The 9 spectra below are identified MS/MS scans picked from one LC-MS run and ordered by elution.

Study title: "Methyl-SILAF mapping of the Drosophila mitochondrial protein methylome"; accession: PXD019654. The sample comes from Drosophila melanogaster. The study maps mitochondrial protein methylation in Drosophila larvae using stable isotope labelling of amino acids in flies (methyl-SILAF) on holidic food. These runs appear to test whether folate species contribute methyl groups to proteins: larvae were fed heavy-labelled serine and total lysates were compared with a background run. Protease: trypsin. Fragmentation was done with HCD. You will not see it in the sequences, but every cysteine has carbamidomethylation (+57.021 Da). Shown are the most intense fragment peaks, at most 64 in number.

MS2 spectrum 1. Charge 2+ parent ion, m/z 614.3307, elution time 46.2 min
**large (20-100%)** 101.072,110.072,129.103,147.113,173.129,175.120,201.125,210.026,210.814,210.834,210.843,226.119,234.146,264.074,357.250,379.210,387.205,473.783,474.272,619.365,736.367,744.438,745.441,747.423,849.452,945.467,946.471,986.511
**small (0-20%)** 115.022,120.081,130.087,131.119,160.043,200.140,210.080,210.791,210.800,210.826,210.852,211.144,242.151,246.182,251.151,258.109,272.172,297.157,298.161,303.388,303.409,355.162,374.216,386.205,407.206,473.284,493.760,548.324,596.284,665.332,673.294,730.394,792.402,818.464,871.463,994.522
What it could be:
* IQHLAGMKDSK - 99%
Molecular formula: C52H90N16O16S; Matched intensity: 27%; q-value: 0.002; Taxon: Drosophila melanogaster; Order not shown by the fragments: I1-Q2, G6-D9
Interpreted peaks: y1 (147.113), y2 (234.146), y6 (665.332), y7 (736.367), y8 (849.452), y9 (986.511), y9++ (493.760), b2 (242.151), b3 (379.210), b9 (994.522), y1-H2O (129.103), y1-NH3 (130.087), imm. Q (101.072), imm. H (110.072)

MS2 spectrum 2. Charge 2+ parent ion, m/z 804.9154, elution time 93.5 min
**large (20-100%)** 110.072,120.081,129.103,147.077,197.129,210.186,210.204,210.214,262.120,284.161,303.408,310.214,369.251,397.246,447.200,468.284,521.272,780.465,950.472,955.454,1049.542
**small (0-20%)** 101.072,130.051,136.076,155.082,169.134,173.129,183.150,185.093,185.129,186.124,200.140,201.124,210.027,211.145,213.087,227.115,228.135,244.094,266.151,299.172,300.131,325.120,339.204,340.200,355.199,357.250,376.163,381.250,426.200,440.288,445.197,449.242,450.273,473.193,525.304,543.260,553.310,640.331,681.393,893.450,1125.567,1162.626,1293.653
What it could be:
* FNNALVGPQDNVIAH - 99%
Molecular formula: C71H109N21O22; Matched intensity: 25%; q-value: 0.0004; Taxon: Drosophila melanogaster; Order not shown by the fragments: F1-N2, P8-D10, N11-V12, A14-H15
Interpreted peaks: y2 (227.115), y3 (340.200), y5 (553.310), y8 (893.450), y9 (950.472), y10 (1049.542), y11 (1162.626), b2 (262.120), b3 (376.163), b4 (447.200), b5-NH3 (543.260), int. NAL (299.172), int. NNA (300.131), imm. Q (101.072), imm. H (110.072), imm. F (120.081)

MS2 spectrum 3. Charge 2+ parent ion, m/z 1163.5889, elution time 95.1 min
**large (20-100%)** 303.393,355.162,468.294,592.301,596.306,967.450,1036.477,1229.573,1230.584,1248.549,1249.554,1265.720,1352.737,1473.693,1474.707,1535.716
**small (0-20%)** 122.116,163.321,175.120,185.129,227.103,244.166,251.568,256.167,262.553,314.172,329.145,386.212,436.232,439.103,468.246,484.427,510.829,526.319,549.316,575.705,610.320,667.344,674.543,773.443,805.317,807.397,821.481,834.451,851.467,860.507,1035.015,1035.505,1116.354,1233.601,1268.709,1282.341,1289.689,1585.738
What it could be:
* LAAPEQLQPKPDNDEELGFGR with an M+2 precursor - 99%
Molecular formula: C101H158N28O35; Matched intensity: 42%; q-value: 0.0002; Taxon: Drosophila melanogaster; Order not shown by the fragments: L1-A2, P4-Q6, L7-Q8, P9-K10, P11-D12, N13-D14, G18-G20
Interpreted peaks: y1 (175.120), y4 (436.232), y5 (549.316), y7 (807.397), y9 (1036.477), y11 (1248.549), y13 (1473.693), y18++ (1035.015), b2 (185.129), b3 (256.167), b6 (610.320), b8 (851.467), b8-NH3 (834.451), int. PEQ (355.162), int. PEQL (468.246), int. PEQLQ (596.306), y11 13C (1249.554), y13 13C (1474.707)

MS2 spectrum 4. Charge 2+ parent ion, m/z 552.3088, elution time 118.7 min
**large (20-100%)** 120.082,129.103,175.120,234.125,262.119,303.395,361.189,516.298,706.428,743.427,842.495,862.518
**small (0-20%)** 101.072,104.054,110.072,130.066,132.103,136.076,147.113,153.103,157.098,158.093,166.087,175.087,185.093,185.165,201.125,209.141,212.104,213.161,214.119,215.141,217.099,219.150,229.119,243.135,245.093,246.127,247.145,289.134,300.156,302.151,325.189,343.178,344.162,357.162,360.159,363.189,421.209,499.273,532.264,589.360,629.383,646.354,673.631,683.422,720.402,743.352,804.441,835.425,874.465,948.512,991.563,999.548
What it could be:
* NFVNIPLMR - 99%
Molecular formula: C50H82N14O12S; Matched intensity: 51%; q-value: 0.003; Taxon: Drosophila melanogaster; Order not shown by the fragments: N1-F2, P6-M8
Interpreted peaks: y1 (175.120), y4 (516.298), y5 (629.383), y6 (743.427), y7 (842.495), b2 (262.119), b3 (361.189), y1-NH3 (158.093), y2-NH3 (289.134), y4-NH3 (499.273), b2-NH3 (245.093), b3-H2O (343.178), b3-NH3 (344.162), a2 (234.125), int. VN (214.119), int. FV-CO (219.150), int. FV (247.145), int. NIP (325.189), imm. M (104.054), imm. F (120.082)

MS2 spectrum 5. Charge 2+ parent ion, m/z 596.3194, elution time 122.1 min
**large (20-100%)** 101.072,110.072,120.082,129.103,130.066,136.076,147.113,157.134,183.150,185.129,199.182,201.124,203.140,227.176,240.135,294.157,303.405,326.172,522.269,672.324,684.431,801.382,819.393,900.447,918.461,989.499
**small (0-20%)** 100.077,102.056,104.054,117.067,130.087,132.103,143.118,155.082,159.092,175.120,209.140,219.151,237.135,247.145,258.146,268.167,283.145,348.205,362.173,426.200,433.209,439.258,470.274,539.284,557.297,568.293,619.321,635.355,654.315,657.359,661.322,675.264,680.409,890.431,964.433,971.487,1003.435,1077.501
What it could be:
* EKDIADFVALA - 98%
Molecular formula: C54H86N12O18; Matched intensity: 38%; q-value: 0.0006; Taxon: Drosophila melanogaster; Order not shown by the fragments: E1-K2, D3-A5, L10-A11
Interpreted peaks: y2 (203.140), b2 (258.146), b5 (557.297), b6 (672.324), b7 (819.393), b8 (918.461), b9 (989.499), y2-H2O (185.129), b2-H2O (240.135), b5-H2O (539.284), b6-H2O (654.315), b7-H2O (801.382), b8-H2O (900.447), b9-H2O (971.487), a1 (102.056), int. DFV (362.173), int. ADFV (433.209), imm. F (120.082)

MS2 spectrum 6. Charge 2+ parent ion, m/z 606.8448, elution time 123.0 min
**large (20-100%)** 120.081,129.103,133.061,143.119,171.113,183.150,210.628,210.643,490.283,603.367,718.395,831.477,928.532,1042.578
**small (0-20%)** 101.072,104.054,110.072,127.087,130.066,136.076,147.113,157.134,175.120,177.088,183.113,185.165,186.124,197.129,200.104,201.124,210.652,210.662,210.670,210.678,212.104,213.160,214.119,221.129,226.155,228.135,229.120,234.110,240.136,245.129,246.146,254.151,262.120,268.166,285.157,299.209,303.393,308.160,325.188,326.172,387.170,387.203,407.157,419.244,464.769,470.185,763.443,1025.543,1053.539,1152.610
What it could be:
* AVNPIDLAMLR - 99%
Molecular formula: C53H93N15O15S; Matched intensity: 48%; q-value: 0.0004; Taxon: Drosophila melanogaster; Order not shown by the fragments: A1-V2, M9-L10
Interpreted peaks: y1 (175.120), y3 (419.244), y4 (490.283), y5 (603.367), y6 (718.395), y7 (831.477), y8 (928.532), y8++ (464.769), y9 (1042.578), b2 (171.113), b3 (285.157), y9-NH3 (1025.543), a2 (143.119), int. VN-CO (186.124), int. ID-CO (201.124), int. NP (212.104), int. VN (214.119), int. ID (229.120), int. NPI (325.188), int. PID (326.172), imm. M (104.054)

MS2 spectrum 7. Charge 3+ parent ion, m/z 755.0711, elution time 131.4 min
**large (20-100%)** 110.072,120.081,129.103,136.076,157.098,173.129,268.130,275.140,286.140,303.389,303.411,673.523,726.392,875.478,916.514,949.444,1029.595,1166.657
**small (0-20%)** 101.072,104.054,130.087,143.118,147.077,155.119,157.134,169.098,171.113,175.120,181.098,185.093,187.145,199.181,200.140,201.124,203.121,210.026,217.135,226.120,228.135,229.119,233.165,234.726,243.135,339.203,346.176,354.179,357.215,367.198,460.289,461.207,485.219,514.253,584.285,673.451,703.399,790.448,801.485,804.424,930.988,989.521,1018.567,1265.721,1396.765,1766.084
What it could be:
* SPTVEPQQMVHIDELVATIR - 90%
Molecular formula: C98H163N27O32S; Matched intensity: 35%; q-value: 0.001; Taxon: Drosophila melanogaster; Order not shown by the fragments: S1-P2, V4-E5, P6-Q8, E14-V16, A17-I19
Interpreted peaks: y1 (175.120), y4 (460.289), y7 (801.485), y8 (916.514), y9 (1029.595), y10 (1166.657), y11 (1265.721), y12 (1396.765), y15++ (875.478), y17++ (989.521), b2 (185.093), b3 (286.140), b5 (514.253), y16-H2O++ (930.988), b3-H2O (268.130), b4-H2O (367.198), a2 (157.098), int. PQQ (354.179), int. PQQM (485.219), int. PQQMV (584.285), imm. Q (101.072), imm. M (104.054), imm. H (110.072)

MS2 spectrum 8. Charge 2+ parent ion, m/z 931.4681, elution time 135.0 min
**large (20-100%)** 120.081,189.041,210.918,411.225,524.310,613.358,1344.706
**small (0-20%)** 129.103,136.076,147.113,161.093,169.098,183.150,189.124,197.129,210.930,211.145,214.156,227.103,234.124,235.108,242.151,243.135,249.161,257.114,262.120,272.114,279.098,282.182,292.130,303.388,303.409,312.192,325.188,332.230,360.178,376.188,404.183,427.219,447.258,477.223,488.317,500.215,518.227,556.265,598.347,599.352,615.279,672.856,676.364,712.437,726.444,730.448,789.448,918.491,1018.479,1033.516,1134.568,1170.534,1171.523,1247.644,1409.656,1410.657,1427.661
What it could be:
* [+27.9949]-LDFNPLTDELTGADGKK - 85%
Molecular formula: C81H128N20O30; Matched intensity: 41%; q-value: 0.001; Taxon: Drosophila melanogaster; Order not shown by the fragments: L1-D2, T11-A13, G15-K16
Interpreted peaks: y1 (147.113), y3 (332.230), y4 (447.258), y7 (676.364), y8 (789.448), y9 (918.491), y10 (1033.516), y11 (1134.568), y12 (1247.644), y13 (1344.706), y13++ (672.856), b2 (257.114), b3 (404.183), b4 (518.227), b5 (615.279), y1-H2O (129.103), b4-H2O (500.215), a3 (376.188), int. PLT (312.192), int. NPL (325.188), int. PLTD (427.219), int. PLTDE (556.265), imm. F (120.081)

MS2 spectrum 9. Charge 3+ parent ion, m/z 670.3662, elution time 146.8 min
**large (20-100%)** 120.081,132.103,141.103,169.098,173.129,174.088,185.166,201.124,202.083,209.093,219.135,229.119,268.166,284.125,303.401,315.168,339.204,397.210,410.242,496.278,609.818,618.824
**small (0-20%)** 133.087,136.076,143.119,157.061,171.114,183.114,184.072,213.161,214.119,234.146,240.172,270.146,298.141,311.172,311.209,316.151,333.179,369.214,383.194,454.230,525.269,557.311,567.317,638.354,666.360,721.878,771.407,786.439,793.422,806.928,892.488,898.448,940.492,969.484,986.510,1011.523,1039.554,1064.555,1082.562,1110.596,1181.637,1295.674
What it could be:
* IDPAVAAFVDIHNTLVNSL - 90%
Molecular formula: C91H145N23O28; Matched intensity: 41%; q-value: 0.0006; Order not shown by the fragments: I1-D2, P3-A4, F8-V16
Interpreted peaks: y1 (132.103), y2 (219.135), y3 (333.179), b2 (229.119), b4 (397.210), b5 (496.278), b6 (567.317), b7 (638.354), y3-H2O (315.168), y3-NH3 (316.151), a2 (201.124), a4 (369.214), int. PAV (268.166), int. DPA (284.125), int. PAVA (339.204), int. DPAV (383.194), int. PAVAA (410.242), int. PAVAAF (557.311), imm. F (120.081)